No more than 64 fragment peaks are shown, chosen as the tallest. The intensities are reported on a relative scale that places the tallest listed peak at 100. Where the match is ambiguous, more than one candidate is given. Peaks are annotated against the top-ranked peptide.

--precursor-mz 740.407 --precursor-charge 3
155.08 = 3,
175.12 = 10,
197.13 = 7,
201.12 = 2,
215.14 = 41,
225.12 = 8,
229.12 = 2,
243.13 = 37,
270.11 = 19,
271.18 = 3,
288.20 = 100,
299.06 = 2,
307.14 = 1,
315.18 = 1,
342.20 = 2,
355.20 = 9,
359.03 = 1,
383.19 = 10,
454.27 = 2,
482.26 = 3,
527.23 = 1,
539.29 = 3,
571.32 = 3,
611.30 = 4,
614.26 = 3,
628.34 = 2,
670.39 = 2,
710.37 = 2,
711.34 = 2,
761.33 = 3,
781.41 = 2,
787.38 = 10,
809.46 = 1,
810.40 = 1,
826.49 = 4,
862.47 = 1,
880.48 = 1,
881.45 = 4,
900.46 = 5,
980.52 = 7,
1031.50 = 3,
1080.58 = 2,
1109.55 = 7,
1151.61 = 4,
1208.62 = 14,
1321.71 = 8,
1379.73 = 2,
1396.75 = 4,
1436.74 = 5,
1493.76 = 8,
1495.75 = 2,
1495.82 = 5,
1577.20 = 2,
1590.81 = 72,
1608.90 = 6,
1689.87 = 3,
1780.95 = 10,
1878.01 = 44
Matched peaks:
175.12 y1 +R
288.20 y2 +I
571.32 y5 +PAD
670.39 y6 +V
826.49 y7 +R
1396.75 y13
1495.82 y14 +V
1608.90 y15 +I
862.47 y16(2+) +D
1780.95 y17 +G
1878.01 y18 +P
243.13 b2 +EL
342.20 b3 +V
611.30 b6 +PGD
271.18 y2-NH3
809.46 y7-NH3
980.52 y9-H2O
1080.58 y10-NH3
1151.61 y11-NH3
1379.73 y13-NH3
225.12 b2-H2O
215.14 a2
155.08 int. PG
197.13 int. VP
201.12 int. DI-CO
229.12 int. DI
270.11 int. PGD
383.19 int. PGDI
482.26 int. PGDIV
Possible sequences:
  ELVPGDIVEVAVGDRVPADIR (firm)
Chemical formula: C97H163N27O32 | Calculated mass: 2218.1957 Da | Explained intensity: 66% | Backbone bonds with an ion: 12 of 20 | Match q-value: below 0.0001 | Organism: Schistosoma mansoni | Measured neutral mass: 2218.199 Da

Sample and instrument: This sample is of Schistosoma mansoni origin. Sample details: material: esophageal fragment; time: adult, 45 days after mouse infection. Proteolytic enzyme: trypsin.